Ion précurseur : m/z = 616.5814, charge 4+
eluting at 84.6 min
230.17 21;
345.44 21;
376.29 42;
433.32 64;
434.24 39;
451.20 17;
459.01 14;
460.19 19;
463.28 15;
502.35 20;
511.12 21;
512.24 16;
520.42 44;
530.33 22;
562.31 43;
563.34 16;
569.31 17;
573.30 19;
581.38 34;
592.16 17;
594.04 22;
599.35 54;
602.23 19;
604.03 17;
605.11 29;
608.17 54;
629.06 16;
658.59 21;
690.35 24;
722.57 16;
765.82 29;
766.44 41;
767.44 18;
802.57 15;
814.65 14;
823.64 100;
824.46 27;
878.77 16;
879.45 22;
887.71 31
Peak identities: 460.19 (y4), 562.31 (b3), 563.34 (b3+i), 573.30 (y5), 592.16 (y15^3), 594.04 (y10^2), 658.59 (y11^2), 690.35 (b4), 722.57 (y12^2), 765.82 (y13^2), 823.64 (y14^2), 887.71 (y15^2)
Possible peptides: {"(+229.16)-GFQQQDSQELLHHLLDAVR": 0.99}
Theoretical neutral mass: 2462.2869 Da
Explained intensity: 32%
Bond coverage: 9 of 18
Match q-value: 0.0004
Source protein: Ubiquitin carboxyl-terminal hydrolase 45 (Usp45, Q8K387)
Species: Mus musculus
Observed mass: 2462.296 Da
Order not fixed by the main ion series: G1-Q3, L10-L14, D16-R19

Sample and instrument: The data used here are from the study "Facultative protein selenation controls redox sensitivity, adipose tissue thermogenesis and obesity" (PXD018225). The sample was prepared from Mus musculus. Proteolytic enzyme: trypsin. Instrument and fragmentation method: LTQ Orbitrap Velos, CID. Fragment masses are of low resolution, good to about 0.5 m/z.